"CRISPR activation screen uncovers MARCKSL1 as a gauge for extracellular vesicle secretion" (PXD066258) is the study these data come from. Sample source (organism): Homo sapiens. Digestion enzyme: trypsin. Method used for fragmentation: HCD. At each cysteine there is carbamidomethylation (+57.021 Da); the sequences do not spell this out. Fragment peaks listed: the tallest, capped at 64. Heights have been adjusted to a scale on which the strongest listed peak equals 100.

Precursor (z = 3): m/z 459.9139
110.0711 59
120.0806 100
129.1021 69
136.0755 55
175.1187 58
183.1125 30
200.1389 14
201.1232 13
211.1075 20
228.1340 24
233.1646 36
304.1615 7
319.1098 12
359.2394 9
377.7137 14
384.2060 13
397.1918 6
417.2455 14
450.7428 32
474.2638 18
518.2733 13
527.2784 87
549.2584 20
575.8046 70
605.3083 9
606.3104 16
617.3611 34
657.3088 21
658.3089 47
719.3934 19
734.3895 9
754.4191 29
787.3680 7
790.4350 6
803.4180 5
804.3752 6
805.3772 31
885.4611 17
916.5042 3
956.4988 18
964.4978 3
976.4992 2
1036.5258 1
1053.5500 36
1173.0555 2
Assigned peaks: 175.1187 (y1 +R), 304.1615 (y2 +E), 417.2455 (y3 +L), 617.3611 (y5 +SI), 754.4191 (y6 +H), 377.7137 (y6^2+), 885.4611 (y7 +M), 956.4988 (y8 +A), 1053.5500 (y9 +P), 527.2784 (y9^2+), 575.8046 (y10^2+ +P), 384.2060 (y10^3+), 228.1340 (b2 +IN), 1036.5258 (y9-17), 518.2733 (y9-18^2+), 211.1075 (b2-17), 606.3104 (b6-18), 200.1389 (a2), 183.1125 (int. SI-18), 201.1232 (int. SI), 397.1918 (int. PPAM), 110.0711 (imm(H))
Best match: INPPAMHSILER
Reliability: 0.99
Mods: none | Molecular formula: C60H100N18O17S | Calculated mass: 1376.7235 Da | Error: -2.6 ppm | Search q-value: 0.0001 | Organism: Homo sapiens